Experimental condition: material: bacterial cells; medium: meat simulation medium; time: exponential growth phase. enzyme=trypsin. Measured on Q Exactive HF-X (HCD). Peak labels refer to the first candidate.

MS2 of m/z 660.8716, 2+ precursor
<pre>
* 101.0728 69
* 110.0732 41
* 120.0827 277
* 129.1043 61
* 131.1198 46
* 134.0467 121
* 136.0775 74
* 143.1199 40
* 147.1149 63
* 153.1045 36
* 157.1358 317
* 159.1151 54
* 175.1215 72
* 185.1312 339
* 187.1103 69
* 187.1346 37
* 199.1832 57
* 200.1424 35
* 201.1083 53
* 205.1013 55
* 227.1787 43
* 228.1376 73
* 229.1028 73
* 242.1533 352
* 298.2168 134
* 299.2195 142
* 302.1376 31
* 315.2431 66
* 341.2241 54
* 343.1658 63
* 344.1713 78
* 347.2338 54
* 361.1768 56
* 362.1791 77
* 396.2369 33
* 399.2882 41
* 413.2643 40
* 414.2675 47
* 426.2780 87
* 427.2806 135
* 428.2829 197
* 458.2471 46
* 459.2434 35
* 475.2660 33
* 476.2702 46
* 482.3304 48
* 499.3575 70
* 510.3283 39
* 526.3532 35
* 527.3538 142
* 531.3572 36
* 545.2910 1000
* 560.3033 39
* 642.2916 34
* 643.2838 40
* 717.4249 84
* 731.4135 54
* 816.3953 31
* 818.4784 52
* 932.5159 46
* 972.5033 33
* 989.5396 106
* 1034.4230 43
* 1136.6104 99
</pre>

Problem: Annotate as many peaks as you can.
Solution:
y1 +K 147.11
y3 +TV 347.23
y5 +AI 531.36
y7 +GE 717.42
y8 +T 818.48
y9 +N 932.52
y10 +G 989.54
y11 +F 1136.61
b2 +AI 185.13
y1-18 129.10
y9-17(2+) 458.25
a2 157.14
immonium F 120.08

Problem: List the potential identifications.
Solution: AIFGNTGEAITVK
Conf.: confident
Lower-ranked matches: n/a

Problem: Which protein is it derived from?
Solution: Acetyltransferase (maa, A0A2X0QLY9, Brochothrix thermosphacta), residues 52 to 64; the same sequence is also encoded elsewhere (other genes: 1).

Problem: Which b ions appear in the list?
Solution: b2.